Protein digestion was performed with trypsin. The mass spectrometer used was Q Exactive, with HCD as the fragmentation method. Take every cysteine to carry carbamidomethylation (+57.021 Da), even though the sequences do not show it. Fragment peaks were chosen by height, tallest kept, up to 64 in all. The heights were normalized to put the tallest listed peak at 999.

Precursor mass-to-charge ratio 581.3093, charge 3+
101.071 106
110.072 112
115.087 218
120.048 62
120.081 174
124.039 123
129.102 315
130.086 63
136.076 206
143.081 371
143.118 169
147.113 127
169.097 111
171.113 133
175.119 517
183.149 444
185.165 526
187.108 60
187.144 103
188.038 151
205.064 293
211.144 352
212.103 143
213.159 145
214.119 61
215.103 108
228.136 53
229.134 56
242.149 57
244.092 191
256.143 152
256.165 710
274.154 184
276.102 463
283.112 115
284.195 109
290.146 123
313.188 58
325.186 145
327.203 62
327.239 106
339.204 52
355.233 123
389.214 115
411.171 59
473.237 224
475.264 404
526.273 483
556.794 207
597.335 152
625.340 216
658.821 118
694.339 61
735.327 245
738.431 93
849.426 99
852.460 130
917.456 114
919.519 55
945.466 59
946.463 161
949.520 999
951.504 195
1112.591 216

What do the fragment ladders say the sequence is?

Precursor: m/z 581.3093; charge: 3+; neutral mass: 1740.906 Da.

y series, read from the C-terminus, starting from water plus a proton (19.018):
y1 175.119: +156.101 = R
y2 290.146: +115.027 = D
y3 389.214: +99.068 = V
y4 526.273: +137.059 = H
y5 625.340: +99.067 = V
y6 738.431: +113.091 = L/I
y7 852.460: +114.029 = N
y8 949.520: +97.060 = P
y9 1112.591: +163.071 = Y
MH+ - last y ion: 629.32 = residues not identified by this step

In the b series, reading runs from the N-terminus and begins at a proton (1.007):
b2 143.081: +142.074 = tentatively A + A
b3 256.165: +113.084 = L/I
b4 355.233: +99.068 = V

b 355.233 plus y 1112.591 differs from the neutral mass plus two protons by 275.10 = possibly M(+15.99) + Q

The steps fix [gap 142.074]LV[gap 275.10]YPNLVHVDR, where a mass stands for residues that they leave open. L stands for leucine or isoleucine, which have the same mass.

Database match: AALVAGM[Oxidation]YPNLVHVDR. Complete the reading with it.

142.074 Da is AA, whose residues add up to 142.074.
275.10 Da is AGM[Oxidation], whose residues add up to 275.094.
Calculated mass 1740.898 Da; observed 1740.906 Da.

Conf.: 0.99
Marked peaks: 110.07 is imm H, 115.09 is a2, 136.08 is imm Y, 143.08 is b2, 143.12 is int(VA-CO), 171.11 is int(VA), 175.12 is y1, 185.17 is int(LV-CO), 187.11 is int(VD-CO), 205.06 is int(GM[Oxidation]), 212.10 is int(PN), 213.16 is int(LV), 215.10 is int(VD), 228.14 is int(NL), 256.17 is b3, 276.10 is int(AGM[Oxidation]), 284.20 is int(ALV), 290.15 is y2, 325.19 is int(PNL), 327.20 is int(NLV), 327.24 is a4, 355.23 is b4, 389.21 is y3, 475.26 is y8++, 526.27 is y4, 556.79 is y9++, 625.34 is y5, 658.82 is y11++, 694.34 is y12++, 738.43 is y6, 852.46 is y7, 949.52 is y8, 1112.59 is y9